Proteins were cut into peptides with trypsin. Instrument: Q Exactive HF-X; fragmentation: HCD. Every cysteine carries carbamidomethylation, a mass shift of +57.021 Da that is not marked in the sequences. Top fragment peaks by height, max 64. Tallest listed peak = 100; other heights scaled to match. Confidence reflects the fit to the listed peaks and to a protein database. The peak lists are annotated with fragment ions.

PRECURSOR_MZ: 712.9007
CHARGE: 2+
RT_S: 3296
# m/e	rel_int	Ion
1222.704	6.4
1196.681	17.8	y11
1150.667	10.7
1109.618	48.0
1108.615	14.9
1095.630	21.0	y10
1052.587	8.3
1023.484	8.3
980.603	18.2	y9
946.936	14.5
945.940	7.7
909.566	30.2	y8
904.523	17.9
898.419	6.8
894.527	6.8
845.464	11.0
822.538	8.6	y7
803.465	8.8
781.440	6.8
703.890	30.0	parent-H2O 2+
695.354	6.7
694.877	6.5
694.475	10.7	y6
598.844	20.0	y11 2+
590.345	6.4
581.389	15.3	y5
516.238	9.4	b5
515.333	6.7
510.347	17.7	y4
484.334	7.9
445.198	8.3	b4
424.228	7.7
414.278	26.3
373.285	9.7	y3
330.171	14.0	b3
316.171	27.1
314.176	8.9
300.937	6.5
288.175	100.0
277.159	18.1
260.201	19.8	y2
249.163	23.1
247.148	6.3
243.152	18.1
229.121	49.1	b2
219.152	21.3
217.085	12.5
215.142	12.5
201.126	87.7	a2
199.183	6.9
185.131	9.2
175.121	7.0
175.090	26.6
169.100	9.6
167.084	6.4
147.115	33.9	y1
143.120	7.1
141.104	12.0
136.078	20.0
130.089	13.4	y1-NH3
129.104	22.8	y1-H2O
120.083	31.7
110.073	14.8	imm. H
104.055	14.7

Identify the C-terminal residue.
K, that is, lysine.

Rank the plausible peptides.
  DLTDASQLAHLLK, probability 0.99

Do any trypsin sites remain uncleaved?
No site was missed.

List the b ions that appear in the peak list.
b2, b3, b4 and b5.

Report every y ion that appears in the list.
y1, y2, y3, y4, y5, y6, y7, y8, y9, y10 and y11.